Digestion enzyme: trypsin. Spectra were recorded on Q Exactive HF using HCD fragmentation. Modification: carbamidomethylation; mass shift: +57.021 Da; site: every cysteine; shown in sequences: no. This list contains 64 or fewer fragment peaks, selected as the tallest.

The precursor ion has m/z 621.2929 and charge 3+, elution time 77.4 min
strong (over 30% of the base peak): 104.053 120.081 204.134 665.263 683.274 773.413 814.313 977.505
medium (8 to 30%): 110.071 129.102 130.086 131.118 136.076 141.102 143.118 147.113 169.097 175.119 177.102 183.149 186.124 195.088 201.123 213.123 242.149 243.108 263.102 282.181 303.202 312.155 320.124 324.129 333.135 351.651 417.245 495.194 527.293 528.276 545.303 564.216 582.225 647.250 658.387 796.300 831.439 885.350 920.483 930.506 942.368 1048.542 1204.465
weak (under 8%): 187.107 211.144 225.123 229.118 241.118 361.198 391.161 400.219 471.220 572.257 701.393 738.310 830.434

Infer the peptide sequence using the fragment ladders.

The precursor appears at m/z 621.2929 with charge 3+; its neutral mass is 1860.857 Da.

y series (read from the C-terminus; start 19.018, water plus a proton):
y1 147.113: +128.095 = K
y2 204.134: +57.021 = G
y3 303.202: +99.068 = V
y4 417.245: +114.043 = N
y5 545.303: +128.058 = Q
y6 658.387: +113.084 = L/I
y7 773.413: +115.026 = D
y8 920.483: +147.070 = F
y9 977.505: +57.022 = G
y10 1048.542: +71.037 = A
Taking the last y ion from MH+ leaves 813.32 = a stretch that the mass alone does not identify

Beginning at a proton (1.007), read the b ions from the N-terminus:
b2 195.088: +194.081 = a gap, perhaps G + H
b3 324.129: +129.041 = E
b5 495.194: +171.065 = a gap, perhaps G + N
b6 582.225: +87.031 = S
b7 683.274: +101.049 = T
b8 814.313: +131.039 = M
b9 885.350: +71.037 = A
b10 942.368: +57.018 = G
b12 1204.465: +262.097 = a gap, perhaps D + F, or M + M

Result: <gap 194.081>E<gap 171.065>STMAGFDLQNVGK, incomplete where a mass is shown. L = Leu or Ile.

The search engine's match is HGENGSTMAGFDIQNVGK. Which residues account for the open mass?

Gap 194.081 -> HG (194.080)
Gap 171.065 -> NG (171.064)
Peptide mass: 1860.842 Da (calculated).

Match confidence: high
Fragment ions:
120.08 → imm(F)
683.27 → b7
665.26 → b7-H2O
977.51 → y9
204.13 → y2
104.05 → imm(M)
773.41 → y7
814.31 → b8
129.10 → y1-H2O
658.39 → y6
545.30 → y5
417.25 → y4
1048.54 → y10
942.37 → b10
564.22 → b6-H2O
333.14 → b7-H2O++
201.12 → int DI-CO
324.13 → b3
320.12 → int GFD
110.07 → imm(H)
147.11 → y1
495.19 → b5
528.28 → y5-NH3
303.20 → y3
582.23 → b6
796.30 → b8-H2O
195.09 → b2
920.48 → y8
242.15 → int IQ
186.12 → y2-H2O
130.09 → y1-NH3
263.10 → int FD
1204.47 → b12
885.35 → b9
243.11 → int QN
391.16 → int STMA
400.22 → y4-NH3
471.22 → int DIQN
229.12 → int DI
187.11 → y2-NH3